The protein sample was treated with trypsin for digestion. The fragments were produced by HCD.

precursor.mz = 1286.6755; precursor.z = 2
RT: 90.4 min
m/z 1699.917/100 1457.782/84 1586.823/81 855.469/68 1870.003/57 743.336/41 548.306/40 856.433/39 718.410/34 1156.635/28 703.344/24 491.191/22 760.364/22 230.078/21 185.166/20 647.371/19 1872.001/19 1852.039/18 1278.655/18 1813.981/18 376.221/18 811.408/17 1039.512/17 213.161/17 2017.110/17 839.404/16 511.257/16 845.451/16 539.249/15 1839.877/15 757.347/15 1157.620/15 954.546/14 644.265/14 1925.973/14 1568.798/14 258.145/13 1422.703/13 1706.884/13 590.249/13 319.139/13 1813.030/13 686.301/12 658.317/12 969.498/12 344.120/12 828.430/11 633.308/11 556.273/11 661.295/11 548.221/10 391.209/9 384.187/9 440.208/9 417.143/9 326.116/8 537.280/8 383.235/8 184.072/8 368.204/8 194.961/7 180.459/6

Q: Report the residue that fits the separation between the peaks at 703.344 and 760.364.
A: For a gap of 57.020, the match is glycine (G), with residue mass 57.021.

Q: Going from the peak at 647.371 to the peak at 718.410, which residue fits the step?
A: The residue matching the gap of 71.039 is alanine (A), residue mass 71.037.

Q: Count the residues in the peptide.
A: Residues: 24.

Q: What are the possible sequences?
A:
1. VINDNFGIIEGLMTTVHAVTATQK - 99%

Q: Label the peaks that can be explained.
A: a2+ at 185.17, b2+ at 213.16, internal ND at 230.08, y2-NH3+ at 258.15, internal NFG at 319.14, internal NDN at 344.12, y3+ at 376.22, internal NDNF at 491.19, b5-NH3+ at 539.25, y5+ at 548.31, b5+ at 556.27, y6+ at 647.37, b6+ at 703.34, y7+ at 718.41, b7-NH3+ at 743.34, b7+ at 760.36, y8+ at 855.47, y9+ at 954.55, b9-NH3+ at 969.50, y11+ at 1156.64, y14+ at 1457.78, y15+ at 1586.82, y16+ at 1699.92, y18+ at 1870.00, b18+ at 1925.97

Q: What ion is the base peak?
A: The ion at m/z 1699.917 is y16+, corresponding to the last 16 residues (IEGLMTTVHAVTATQK), charge 1+.

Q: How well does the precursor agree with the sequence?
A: A theoretical m/z of 1286.6756 puts the error at -0.1 ppm.

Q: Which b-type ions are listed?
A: b2, b5, b6, b7 and b18.